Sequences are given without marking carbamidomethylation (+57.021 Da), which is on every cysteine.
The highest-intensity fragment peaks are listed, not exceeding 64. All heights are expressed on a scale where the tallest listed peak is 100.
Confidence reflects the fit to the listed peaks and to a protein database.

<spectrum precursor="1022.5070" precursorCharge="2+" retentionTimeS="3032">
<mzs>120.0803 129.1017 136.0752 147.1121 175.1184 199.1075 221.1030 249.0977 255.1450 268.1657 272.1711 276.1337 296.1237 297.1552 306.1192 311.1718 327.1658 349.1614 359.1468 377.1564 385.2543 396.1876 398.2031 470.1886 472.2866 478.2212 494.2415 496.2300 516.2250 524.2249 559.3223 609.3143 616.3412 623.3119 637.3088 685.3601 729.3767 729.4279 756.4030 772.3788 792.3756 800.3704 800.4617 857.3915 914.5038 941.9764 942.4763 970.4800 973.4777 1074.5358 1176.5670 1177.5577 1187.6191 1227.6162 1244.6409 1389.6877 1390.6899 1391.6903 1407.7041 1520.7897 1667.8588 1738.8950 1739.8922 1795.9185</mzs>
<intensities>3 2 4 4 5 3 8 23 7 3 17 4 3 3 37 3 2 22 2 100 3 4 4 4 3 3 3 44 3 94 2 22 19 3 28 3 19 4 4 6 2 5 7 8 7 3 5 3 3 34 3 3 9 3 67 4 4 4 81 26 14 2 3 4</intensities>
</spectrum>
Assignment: [Glu->pyro-Glu]-EHGAFIYGICNAIGSSIPR (more likely than not)
Precursor neutral mass: 2042.999 Da
Peaks accounted for:
mz,ion
377.1564,b4+
524.2249,b5+
1407.7041,y13+
1244.6409,y12+
496.2300,a5+
306.1192,b3+
1074.5358,y10+
637.3088,b6+
1520.7897,y14+
249.0977,b2+
349.1614,a4+
609.3143,a6+
616.3412,y6+
272.1711,y2+
1667.8588,y15+
1187.6191,y11+
857.3915,b8+
221.1030,a2+
255.1450,y2-NH3+
800.4617,y8+
914.5038,y9+
772.3788,a7+
800.3704,b7+
175.1184,y1+
942.4763,a9+
1391.6903,y13-H2O+ 2nd isotope
1795.9185,y17+
729.4279,y7+
1390.6899,y13-H2O+ isotope
136.0752,imm Y
1389.6877,y13-H2O+
276.1337,int(GAF)
1739.8922,y16+ isotope
385.2543,y3+
120.0803,imm F
472.2866,y4+
1227.6162,y12-NH3+
970.4800,b9+
359.1468,b4-H2O+
1738.8950,y16+
559.3223,y5+

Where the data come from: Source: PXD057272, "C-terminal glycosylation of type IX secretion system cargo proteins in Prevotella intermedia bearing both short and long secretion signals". The material is from Prevotella intermedia ATCC 25611 = DSM 20706. Recorded for this sample: strain: ATCC 25611; medium: brain-heart infusion and tryptic soy broth with hemin, vitamin K and cysteine; time: 24 h growth. Digestion protease: trypsin. The instrument used was Orbitrap Fusion Lumos.